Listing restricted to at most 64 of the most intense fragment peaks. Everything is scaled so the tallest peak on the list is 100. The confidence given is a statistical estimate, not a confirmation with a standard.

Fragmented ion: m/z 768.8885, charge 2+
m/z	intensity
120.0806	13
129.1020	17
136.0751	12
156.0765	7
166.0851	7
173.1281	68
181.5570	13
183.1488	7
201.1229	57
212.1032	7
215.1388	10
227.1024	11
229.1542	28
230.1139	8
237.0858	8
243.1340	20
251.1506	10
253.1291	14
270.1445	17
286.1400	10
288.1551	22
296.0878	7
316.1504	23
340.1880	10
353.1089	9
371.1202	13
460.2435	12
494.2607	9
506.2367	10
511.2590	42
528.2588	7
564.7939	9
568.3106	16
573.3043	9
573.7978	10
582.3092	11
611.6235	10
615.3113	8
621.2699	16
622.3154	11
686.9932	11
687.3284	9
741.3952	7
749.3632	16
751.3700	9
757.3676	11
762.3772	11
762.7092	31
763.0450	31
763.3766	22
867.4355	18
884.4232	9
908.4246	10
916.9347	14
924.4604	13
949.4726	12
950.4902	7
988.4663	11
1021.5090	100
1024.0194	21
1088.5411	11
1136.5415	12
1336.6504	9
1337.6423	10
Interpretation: TVSLDPGPLEQFPH (confident)
Formula: C70H105N17O22
Monoisotopic mass: 1535.7620 Da
Mass error: +0.3 ppm
Cleavages seen: 9 of 13
Precursor neutral mass: 1535.762 Da
Annotation:
m/z 1021.5090: y9+
m/z 173.1281: a2+
m/z 201.1229: b2+
m/z 511.2590: y9++
m/z 316.1504: int. SLD
m/z 288.1551: b3+
m/z 867.4355: y7+
m/z 270.1445: b3-H2O+
m/z 253.1291: y2+
m/z 924.4604: y8+
m/z 120.0806: immonium F
m/z 1136.5415: y10+
m/z 622.3154: int. PGPLEQ
m/z 340.1880: int. PLE
m/z 1337.6423: y12+ M+1
m/z 1336.6504: y12+
m/z 494.2607: int. PGPLE
m/z 615.3113: int. PLEQF
m/z 528.2588: y4+
m/z 156.0765: y1+

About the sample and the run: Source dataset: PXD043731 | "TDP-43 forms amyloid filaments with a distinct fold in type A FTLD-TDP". The sample was prepared from Homo sapiens. The proteins were cleaved with chymotrypsin. Precursors were fragmented using HCD; instrument: Orbitrap Eclipse.